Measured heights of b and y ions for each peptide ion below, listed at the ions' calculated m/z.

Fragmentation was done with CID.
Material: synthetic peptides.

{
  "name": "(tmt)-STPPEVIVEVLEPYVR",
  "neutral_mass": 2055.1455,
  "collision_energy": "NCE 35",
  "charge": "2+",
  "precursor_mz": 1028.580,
  "peak_list": [[317.202,100,"b1"],[418.250,440,"b2"],[437.251,10,"y3"],[515.303,10,"b3"],[534.303,809,"y4"],[552.308,10,"y9(2+)"],[663.346,120,"y5"],[722.906,20,"y12(2+)"],[741.398,240,"b5"],[771.432,20,"y13(2+)"],[776.430,250,"y6"],[819.959,719,"y14(2+)"],[840.466,260,"b6"],[870.483,20,"y15(2+)"],[875.499,480,"y7"],[953.551,240,"b7"],[1004.541,310,"y8"],[1052.619,130,"b8"],[1103.609,270,"y9"],[1181.661,360,"b9"],[1216.694,270,"y10"],[1280.730,220,"b10"],[1315.762,190,"y11"],[1393.814,160,"b11"],[1444.805,40,"y12"],[1522.857,490,"b12"],[1541.857,180,"y13"],[1619.909,10,"b13"],[1638.910,999,"y14"],[1739.958,110,"y15"],[1782.973,10,"b14"],[1882.041,60,"b15"]]
}

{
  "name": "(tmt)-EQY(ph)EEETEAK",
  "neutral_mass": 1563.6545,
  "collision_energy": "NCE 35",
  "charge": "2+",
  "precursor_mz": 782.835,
  "peak_list": [[289.145,40,"y5(2+)"],[347.193,30,"y3"],[353.666,10,"y6(2+)"],[359.213,180,"b1"],[418.188,40,"y7(2+)"],[448.240,230,"y4"],[487.271,120,"b2"],[539.702,50,"y8(2+)"],[577.283,180,"y5"],[603.732,60,"y9(2+)"],[706.325,290,"y6"],[730.301,999,"b3"],[835.368,40,"y7"],[859.344,460,"b4"],[988.386,539,"b5"],[1078.398,40,"y8"],[1117.429,619,"b6"],[1206.456,60,"y9"],[1218.476,110,"b7"],[1347.519,380,"b8"],[1418.556,240,"b9"]]
}

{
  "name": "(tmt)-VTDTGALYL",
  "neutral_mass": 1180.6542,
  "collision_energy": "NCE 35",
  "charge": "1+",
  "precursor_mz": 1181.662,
  "peak_list": [[430.286,30,"b2"],[545.313,350,"b3"],[646.361,100,"b4"],[703.382,150,"b5"],[774.419,619,"b6"],[887.504,999,"b7"],[1050.567,869,"b8"]]
}

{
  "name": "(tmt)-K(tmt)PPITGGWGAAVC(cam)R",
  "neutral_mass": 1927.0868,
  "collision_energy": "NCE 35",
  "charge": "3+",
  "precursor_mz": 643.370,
  "peak_list": [[288.650,20,"y5(2+)"],[294.218,190,"b1(2+)"],[335.150,40,"y2"],[342.744,120,"b2(2+)"],[391.270,40,"b3(2+)"],[434.218,310,"y3"],[438.711,10,"y8(2+)"],[447.812,440,"b4(2+)"],[498.336,270,"b5(2+)"],[505.255,130,"y4"],[517.745,50,"y10(2+)"],[526.847,170,"b6(2+)"],[555.358,440,"b7(2+)"],[574.287,10,"y11(2+)"],[576.292,110,"y5"],[587.428,749,"b1"],[622.814,370,"y12(2+)"],[633.314,340,"y6"],[648.397,60,"b8(2+)"],[671.340,999,"y13(2+)"],[676.908,420,"b9(2+)"],[684.481,40,"b2"],[712.427,539,"b10(2+)"],[747.945,789,"b11(2+)"],[797.479,270,"b12(2+)"],[819.393,120,"y7"],[876.414,220,"y8"],[877.495,210,"b13(2+)"],[894.618,50,"b4"],[933.436,340,"y9"],[995.665,20,"b5"],[1034.484,470,"y10"],[1052.687,20,"b6"],[1109.708,40,"b7"],[1147.568,30,"y11"],[1244.620,60,"y12"],[1341.673,330,"y13"]]
}

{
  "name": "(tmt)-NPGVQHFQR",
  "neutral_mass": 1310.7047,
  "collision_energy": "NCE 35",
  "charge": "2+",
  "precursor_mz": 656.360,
  "peak_list": [[303.178,20,"y2"],[344.213,629,"b1"],[431.740,150,"b6(2+)"],[441.266,30,"b2"],[450.246,60,"y3"],[484.757,110,"y8(2+)"],[498.287,60,"b3"],[505.274,130,"b7(2+)"],[569.304,230,"b8(2+)"],[587.305,100,"y4"],[597.356,130,"b4"],[715.363,100,"y5"],[725.414,230,"b5"],[814.432,40,"y6"],[862.473,120,"b6"],[871.453,50,"y7"],[968.506,999,"y8"],[1009.542,60,"b7"],[1137.600,100,"b8"]]
}

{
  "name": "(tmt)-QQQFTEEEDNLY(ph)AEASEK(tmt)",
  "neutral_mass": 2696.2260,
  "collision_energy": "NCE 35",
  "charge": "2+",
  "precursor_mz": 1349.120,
  "peak_list": [[376.276,70,"y1"],[486.287,180,"b2"],[505.318,140,"y2"],[592.350,210,"y3"],[614.346,230,"b3"],[663.387,330,"y4"],[667.316,10,"y9(2+)"],[724.829,10,"y10(2+)"],[761.414,230,"b4"],[789.350,40,"y11(2+)"],[792.430,170,"y5"],[862.462,230,"b5"],[863.467,390,"y6"],[918.393,70,"y13(2+)"],[968.917,110,"y14(2+)"],[991.505,500,"b6"],[1042.451,120,"y15(2+)"],[1106.497,480,"y7"],[1120.547,859,"b7"],[1170.510,70,"y17(2+)"],[1219.581,330,"y8"],[1249.590,509,"b8"],[1333.624,639,"y9"],[1364.617,999,"b9"],[1448.651,270,"y10"],[1478.660,180,"b10"],[1577.693,90,"y11"],[1591.744,310,"b11"],[1706.736,110,"y12"],[1834.773,190,"b12"],[1835.779,110,"y13"],[1905.811,80,"b13"],[1936.826,150,"y14"]]
}

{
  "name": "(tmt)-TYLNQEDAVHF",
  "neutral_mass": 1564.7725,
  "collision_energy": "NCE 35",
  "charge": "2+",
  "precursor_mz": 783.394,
  "peak_list": [[303.145,140,"y2"],[331.218,20,"b1"],[359.164,20,"y6(2+)"],[402.214,20,"y3"],[473.251,30,"y4"],[494.281,30,"b2"],[588.278,30,"y5"],[607.365,60,"b3"],[618.288,60,"y10(2+)"],[700.854,999,"b10(2+)"],[717.320,30,"y6"],[721.408,40,"b4"],[849.467,30,"b5"],[959.422,10,"y8"],[978.509,50,"b6"],[1072.506,10,"y9"],[1093.536,140,"b7"],[1164.573,140,"b8"],[1235.569,30,"y10"],[1263.642,609,"b9"]]
}

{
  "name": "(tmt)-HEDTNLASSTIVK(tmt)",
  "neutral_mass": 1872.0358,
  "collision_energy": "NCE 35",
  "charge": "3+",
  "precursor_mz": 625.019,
  "peak_list": [[376.276,208,"y1"],[413.698,14,"b5(2+)"],[470.240,55,"b6(2+)"],[475.344,999,"y2"],[505.759,69,"b7(2+)"],[549.275,69,"b8(2+)"],[588.428,139,"y3"],[592.791,55,"b9(2+)"],[611.299,14,"b3"],[643.315,83,"b10(2+)"],[689.476,42,"y4"],[699.857,777,"b11(2+)"],[749.391,402,"b12(2+)"],[776.508,14,"y5"],[863.540,14,"y6"]]
}

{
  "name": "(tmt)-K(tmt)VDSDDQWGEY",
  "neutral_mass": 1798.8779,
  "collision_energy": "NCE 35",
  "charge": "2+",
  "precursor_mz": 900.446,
  "peak_list": [[502.295,210,"b5(2+)"],[554.225,30,"y4"],[559.808,549,"b6(2+)"],[587.428,50,"b1"],[623.838,250,"b7(2+)"],[682.283,30,"y5"],[686.497,40,"b2"],[716.877,320,"b8(2+)"],[745.388,330,"b9(2+)"],[797.310,30,"y6"],[801.523,360,"b3"],[809.909,999,"b10(2+)"],[999.369,30,"y8"],[1003.582,120,"b5"],[1118.609,250,"b6"],[1246.668,100,"b7"]]
}

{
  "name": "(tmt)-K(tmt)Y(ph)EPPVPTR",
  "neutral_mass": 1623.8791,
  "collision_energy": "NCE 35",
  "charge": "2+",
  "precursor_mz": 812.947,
  "peak_list": [[373.219,210,"y3"],[528.780,10,"b4(2+)"],[569.341,40,"y5"],[577.307,10,"b5(2+)"],[587.428,80,"b1"],[626.841,100,"b6(2+)"],[666.393,999,"y6"],[725.891,40,"b8(2+)"],[795.436,110,"y7"],[830.458,50,"b2"],[959.500,799,"b3"],[1038.466,40,"y8"],[1056.553,20,"b4"],[1252.674,310,"b6"],[1450.775,20,"b8"]]
}

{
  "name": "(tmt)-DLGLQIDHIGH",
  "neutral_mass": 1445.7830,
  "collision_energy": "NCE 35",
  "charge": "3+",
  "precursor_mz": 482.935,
  "peak_list": [[156.077,120,"y1"],[213.098,90,"y2"],[232.124,120,"y4(2+)"],[289.638,80,"y5(2+)"],[326.182,120,"y3"],[345.197,60,"b1"],[346.180,190,"y6(2+)"],[410.209,80,"y7(2+)"],[458.281,60,"b2"],[463.241,240,"y4"],[466.751,40,"y8(2+)"],[515.303,999,"b3"],[551.804,60,"y10(2+)"],[561.311,260,"b8(2+)"],[578.268,579,"y5"],[617.853,150,"b9(2+)"],[628.387,739,"b4"],[646.364,759,"b10(2+)"],[691.352,609,"y6"],[756.445,460,"b5"],[819.411,80,"y7"],[869.529,50,"b6"],[984.556,90,"b7"]]
}

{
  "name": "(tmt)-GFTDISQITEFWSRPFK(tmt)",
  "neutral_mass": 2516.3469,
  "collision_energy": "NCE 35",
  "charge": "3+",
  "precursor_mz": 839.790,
  "peak_list": [[287.192,44,"b1"],[376.276,533,"y1"],[388.753,44,"y4(2+)"],[432.269,67,"y5(2+)"],[434.260,67,"b2"],[523.344,89,"y2"],[525.308,133,"y6(2+)"],[535.308,111,"b3"],[598.843,400,"y7(2+)"],[620.397,688,"y3"],[650.335,999,"b4"],[663.364,89,"y8(2+)"],[713.888,200,"y9(2+)"],[763.419,178,"b5"],[770.430,178,"y10(2+)"],[776.498,155,"y4"],[850.451,89,"b6"],[863.530,222,"y5"],[877.975,67,"y12(2+)"],[934.517,955,"y13(2+)"],[949.486,377,"b14(2+)"],[978.509,333,"b7"],[992.031,178,"y14(2+)"],[998.012,44,"b15(2+)"],[1042.554,266,"y15(2+)"],[1049.609,222,"y6"],[1071.547,178,"b16(2+)"],[1091.593,222,"b8"],[1116.089,133,"y16(2+)"],[1192.641,44,"b9"],[1196.678,155,"y7"],[1321.684,111,"b10"],[1325.720,44,"y8"],[1426.768,133,"y9"],[1468.752,89,"b11"]]
}